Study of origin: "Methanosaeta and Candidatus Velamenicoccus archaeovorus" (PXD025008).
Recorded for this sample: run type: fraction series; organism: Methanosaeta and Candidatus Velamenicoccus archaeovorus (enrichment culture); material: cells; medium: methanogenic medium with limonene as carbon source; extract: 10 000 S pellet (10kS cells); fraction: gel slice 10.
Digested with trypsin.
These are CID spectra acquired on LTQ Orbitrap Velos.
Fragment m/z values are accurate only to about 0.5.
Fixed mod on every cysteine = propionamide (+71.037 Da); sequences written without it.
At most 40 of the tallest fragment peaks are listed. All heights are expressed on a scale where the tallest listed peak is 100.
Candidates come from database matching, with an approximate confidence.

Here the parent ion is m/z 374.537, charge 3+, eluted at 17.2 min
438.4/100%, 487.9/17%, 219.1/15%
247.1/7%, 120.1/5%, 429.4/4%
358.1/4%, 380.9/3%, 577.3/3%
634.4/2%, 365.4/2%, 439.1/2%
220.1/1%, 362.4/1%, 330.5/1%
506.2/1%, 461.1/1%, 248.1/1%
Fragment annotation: y7++ at 380.9, y8++ +D at 438.4, y9++ +V at 487.9, b2 +FV at 247.1, y3-NH3 at 358.1, y8-H2O++ at 429.4, a2 at 219.1
Proposed sequence: FVDTAGRVEK
How sure: 0.90
Modifications: none; Chemical formula: C49H80N14O16; Calculated mass: 1120.5877 Da; Intensity explained: 88%; Cleavages seen: 3 of 9; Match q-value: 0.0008; Neutral mass: 1120.589 Da